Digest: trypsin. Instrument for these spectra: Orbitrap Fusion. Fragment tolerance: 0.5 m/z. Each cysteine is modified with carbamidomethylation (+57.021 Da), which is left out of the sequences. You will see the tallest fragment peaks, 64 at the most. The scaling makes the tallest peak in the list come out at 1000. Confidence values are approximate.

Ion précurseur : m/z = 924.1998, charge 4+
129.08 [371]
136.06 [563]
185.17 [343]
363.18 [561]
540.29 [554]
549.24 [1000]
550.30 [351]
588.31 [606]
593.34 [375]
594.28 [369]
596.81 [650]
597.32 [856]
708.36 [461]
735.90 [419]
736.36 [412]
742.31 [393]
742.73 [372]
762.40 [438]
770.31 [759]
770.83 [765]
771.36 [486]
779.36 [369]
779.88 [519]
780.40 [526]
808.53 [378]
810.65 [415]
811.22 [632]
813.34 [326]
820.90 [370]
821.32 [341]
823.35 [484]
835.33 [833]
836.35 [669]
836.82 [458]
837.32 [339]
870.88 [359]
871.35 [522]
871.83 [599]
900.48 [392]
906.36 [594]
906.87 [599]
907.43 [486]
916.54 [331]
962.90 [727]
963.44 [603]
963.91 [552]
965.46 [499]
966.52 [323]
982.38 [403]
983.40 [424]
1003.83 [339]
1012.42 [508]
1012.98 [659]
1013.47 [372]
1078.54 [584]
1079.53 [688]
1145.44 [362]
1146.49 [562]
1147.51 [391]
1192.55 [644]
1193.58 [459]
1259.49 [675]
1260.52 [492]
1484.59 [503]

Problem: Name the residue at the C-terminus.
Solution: K, that is, lysine.

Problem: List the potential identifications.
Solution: KLTLHDQELNYDSLVIATGVSHNYFGNDWSEK
Posterior probability: 0.99

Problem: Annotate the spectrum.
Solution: y3 363.18, y4 549.24, y7 835.33, y8 982.38, y9 1145.44, y10 1259.49, y16++ 906.87, y17++ 962.90, y18++ 1012.42, b5 593.34, b6 708.36, b8 965.46, b9 1078.54, b10 1192.55, b10++ 596.81, b12++ 735.90, b13++ 779.36, y1-H2O 129.08, y20+++ or y12++ 742.31, Y immonium 136.06, y4 iso1 550.30, b8 iso1 966.52, b10 iso1 1193.58, y10 iso1 1260.52

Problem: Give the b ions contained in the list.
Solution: b5, b6, b8, b9, b10, b12 and b13.